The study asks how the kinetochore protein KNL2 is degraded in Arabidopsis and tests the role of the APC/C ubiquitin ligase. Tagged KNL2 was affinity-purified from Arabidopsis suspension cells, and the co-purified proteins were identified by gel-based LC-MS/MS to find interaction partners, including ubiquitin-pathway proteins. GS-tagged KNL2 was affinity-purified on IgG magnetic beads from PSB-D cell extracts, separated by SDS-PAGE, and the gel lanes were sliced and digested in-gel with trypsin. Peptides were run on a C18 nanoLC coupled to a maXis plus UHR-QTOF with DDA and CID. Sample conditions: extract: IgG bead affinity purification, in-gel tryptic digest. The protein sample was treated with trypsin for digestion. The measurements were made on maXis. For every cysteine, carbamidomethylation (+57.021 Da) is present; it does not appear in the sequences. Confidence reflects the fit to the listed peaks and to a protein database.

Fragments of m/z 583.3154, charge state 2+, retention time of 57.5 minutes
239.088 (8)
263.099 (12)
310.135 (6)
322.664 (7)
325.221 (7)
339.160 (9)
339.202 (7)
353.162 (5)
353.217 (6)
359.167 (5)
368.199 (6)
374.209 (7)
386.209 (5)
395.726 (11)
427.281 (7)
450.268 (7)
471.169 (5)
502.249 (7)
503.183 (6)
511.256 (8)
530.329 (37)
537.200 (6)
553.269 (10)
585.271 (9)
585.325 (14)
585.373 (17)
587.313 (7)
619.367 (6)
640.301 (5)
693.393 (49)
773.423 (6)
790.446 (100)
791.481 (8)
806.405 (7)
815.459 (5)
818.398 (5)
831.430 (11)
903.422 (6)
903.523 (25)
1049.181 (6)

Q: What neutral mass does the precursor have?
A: A neutral mass of 1164.616 Da follows from (m/z − 1.00728) × 2.

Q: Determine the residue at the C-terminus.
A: It is arginine (R).

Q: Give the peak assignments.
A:
790.446 y6
693.393 y5
530.329 y4
903.523 y7
395.726 y6(2+)
374.209 LPY internal
773.423 y6-17

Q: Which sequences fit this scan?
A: FDLPYLIER (firm)

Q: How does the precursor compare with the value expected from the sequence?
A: The theoretical value, m/z 583.3162, yields a relative error of -1.4 ppm.

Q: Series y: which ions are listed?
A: y4, y5, y6 and y7.

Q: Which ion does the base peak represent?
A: The annotation at m/z 790.446 is y6, which stands for the last 6 residues (PYLIER), charge 1+.